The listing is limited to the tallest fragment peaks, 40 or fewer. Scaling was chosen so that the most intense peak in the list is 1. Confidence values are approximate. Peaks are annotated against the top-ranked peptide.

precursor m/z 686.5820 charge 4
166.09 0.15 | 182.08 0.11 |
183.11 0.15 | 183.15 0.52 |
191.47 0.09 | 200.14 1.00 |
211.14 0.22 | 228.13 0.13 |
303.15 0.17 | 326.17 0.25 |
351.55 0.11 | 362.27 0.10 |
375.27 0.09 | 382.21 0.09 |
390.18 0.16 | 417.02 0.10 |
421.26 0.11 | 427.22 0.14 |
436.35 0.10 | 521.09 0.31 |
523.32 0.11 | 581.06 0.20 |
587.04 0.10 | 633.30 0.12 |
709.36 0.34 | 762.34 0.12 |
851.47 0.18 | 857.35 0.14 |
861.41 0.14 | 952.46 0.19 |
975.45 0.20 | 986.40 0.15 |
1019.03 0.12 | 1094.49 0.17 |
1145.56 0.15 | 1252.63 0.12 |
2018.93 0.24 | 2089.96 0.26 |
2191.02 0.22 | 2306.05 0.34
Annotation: 166.09 -> y1, 303.15 -> y2, 390.18 -> y3, 633.30 -> y5, 762.34 -> y6, 861.41 -> y7, 975.45 -> y8, 1145.56 -> y10, 709.36 -> y13^2, 952.46 -> y17^2, 2018.93 -> y18, 2089.96 -> y19, 2191.02 -> y20, 2306.05 -> y21, 228.13 -> b2, 200.14 -> a2, 183.15 -> int(LP-CO), 211.14 -> int(LP), 326.17 -> int(PLD), 427.22 -> int(PLDT)
Hits:
1) NLPLDTADEDEIGSKVANVEKDSHF (high, 99%)
Molecular formula: C117H183N31O45 | Calculated monoisotopic mass: 2742.2984 Da | Error: +0.2 ppm | Backbone bonds with an ion: 15 of 24 | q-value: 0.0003 | Source protein: E3 UFM1-protein ligase 1 homolog (ufl-1, Q17750) | Taxon: Caenorhabditis elegans | Residues whose order the peaks leave open: N1-L2, P3-L4, E9-I12, G13-K15, V16-A17, K21-D22

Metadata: This sample is of Caenorhabditis elegans origin. Experimental condition: strain: syp-4::ha(ie29); gfp::cosa-1(meIs8); genotype: HA-tagged SYP-4, GFP-tagged COSA-1; material: meiotic nuclei from germline; time: young adult (48 hours after L1); medium: peptone-enriched nematode growth medium with E. coli OP50; treatment: bait: anti-HA antibody (SYP-4::HA); extract: anti-HA immunoprecipitation, in-gel digestion. The digest was prepared with chymotrypsin.